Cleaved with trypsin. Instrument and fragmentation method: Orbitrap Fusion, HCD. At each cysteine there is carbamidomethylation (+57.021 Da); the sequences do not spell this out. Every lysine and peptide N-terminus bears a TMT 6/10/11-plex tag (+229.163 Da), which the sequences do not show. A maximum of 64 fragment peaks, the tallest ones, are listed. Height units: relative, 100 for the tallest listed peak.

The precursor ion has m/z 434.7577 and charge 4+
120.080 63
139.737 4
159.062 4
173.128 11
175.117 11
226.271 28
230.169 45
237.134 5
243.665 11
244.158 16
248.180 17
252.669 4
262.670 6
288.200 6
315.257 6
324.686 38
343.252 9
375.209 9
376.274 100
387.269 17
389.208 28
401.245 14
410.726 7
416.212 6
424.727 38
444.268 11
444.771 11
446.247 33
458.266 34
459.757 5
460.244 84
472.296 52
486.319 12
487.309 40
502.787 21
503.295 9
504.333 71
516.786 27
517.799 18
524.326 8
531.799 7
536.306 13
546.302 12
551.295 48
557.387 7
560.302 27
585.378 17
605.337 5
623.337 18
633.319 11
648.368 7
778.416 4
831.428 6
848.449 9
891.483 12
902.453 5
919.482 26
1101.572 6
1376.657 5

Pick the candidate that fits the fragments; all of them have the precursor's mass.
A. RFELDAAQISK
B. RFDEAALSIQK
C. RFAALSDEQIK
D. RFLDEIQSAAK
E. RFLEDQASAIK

B, peptide RFDEAALSIQK.

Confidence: 99%
Interpreted peaks:
120.080 immonium F
230.169 tag ion
244.158 y2-NH3^2+
252.669 y2^2+
324.686 b3^2+
376.274 y1
389.208 b4^2+
416.212 b5-NH3^2+
424.727 b5^2+
460.244 b6^2+
486.319 y2-H2O
487.309 y2-NH3
504.333 y2
516.786 b7^2+
551.295 b8-H2O^2+
560.302 b8^2+
648.368 b3
848.449 b5
891.483 a6
902.453 b6-NH3
919.482 b6